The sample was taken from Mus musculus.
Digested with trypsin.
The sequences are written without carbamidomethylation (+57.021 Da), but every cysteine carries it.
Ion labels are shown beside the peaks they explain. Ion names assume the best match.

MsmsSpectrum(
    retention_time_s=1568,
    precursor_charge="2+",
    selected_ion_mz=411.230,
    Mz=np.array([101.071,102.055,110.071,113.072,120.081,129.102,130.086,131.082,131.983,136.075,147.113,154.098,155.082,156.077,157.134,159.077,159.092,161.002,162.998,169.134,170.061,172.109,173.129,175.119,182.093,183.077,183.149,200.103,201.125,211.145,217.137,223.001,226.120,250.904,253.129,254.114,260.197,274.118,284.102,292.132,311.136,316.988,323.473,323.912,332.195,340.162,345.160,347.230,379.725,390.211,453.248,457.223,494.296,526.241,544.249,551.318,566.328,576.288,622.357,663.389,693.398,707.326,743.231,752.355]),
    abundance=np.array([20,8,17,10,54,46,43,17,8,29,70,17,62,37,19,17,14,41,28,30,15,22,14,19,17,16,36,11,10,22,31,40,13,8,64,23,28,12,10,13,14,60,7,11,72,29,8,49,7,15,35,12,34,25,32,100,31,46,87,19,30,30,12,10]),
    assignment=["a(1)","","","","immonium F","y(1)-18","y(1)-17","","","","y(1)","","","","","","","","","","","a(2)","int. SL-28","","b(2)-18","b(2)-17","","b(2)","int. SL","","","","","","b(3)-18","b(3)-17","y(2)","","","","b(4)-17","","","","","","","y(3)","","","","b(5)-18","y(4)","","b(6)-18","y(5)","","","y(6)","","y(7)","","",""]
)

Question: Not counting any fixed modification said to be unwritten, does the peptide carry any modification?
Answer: The answer is no.

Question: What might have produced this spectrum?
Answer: QAAGFSLK
Probability: 99%